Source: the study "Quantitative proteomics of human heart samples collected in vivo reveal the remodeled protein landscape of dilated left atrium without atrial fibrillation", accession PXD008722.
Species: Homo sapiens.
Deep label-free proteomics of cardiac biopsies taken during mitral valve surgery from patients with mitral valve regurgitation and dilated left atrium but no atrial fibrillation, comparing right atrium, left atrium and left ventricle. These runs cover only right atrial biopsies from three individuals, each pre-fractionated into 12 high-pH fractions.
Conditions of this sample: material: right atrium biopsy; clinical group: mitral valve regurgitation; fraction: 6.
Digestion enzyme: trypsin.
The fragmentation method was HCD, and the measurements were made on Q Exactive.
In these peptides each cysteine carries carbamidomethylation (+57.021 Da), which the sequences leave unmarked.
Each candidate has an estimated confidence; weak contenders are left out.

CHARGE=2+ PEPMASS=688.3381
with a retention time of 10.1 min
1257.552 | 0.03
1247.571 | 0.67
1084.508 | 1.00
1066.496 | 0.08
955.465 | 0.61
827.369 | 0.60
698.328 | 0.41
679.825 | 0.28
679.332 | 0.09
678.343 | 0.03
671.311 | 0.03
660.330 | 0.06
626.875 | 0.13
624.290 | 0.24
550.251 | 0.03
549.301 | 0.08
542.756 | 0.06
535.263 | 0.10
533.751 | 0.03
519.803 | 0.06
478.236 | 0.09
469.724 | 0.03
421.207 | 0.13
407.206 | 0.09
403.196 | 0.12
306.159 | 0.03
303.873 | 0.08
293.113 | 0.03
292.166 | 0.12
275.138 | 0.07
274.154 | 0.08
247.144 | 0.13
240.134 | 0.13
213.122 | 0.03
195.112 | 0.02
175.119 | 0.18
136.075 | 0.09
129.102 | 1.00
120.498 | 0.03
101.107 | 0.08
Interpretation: KYEKEYQTMR
How sure: 99%
Chemical formula: C60H94N16O19S; Monoisotopic mass: 1374.6602 Da; Explained intensity: 77%; Cleavages seen: 9 of 9; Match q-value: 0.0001; Organism: Homo sapiens; Neutral mass: 1374.662 Da; Order not shown by the fragments: none
Assignments: y(8) (1084.508), y(9) (1247.571), y(7) (955.465), y(6) (827.369), y(5) (698.328), precursor-NH3++ (679.825), y(9)++ (624.290), y(1) (175.119), b(3) (421.207), b(2) (292.166), b(3)-H2O (403.196), y(4) (535.263), y(3) (407.206), precursor-H2O++ (679.332), imm. Y (136.075), y(7)++ (478.236), y(8)-H2O (1066.496), a(1) (101.107), b(4) (549.301), b(2)-H2O (274.154), b(2)-NH3 (275.138), b(5)-H2O (660.330), y(8)++ (542.756), y(8)-H2O++ (533.751), internal YE (293.113), internal YEKE (550.251), y(2) (306.159), y(7)-NH3++ (469.724), b(5) (678.343)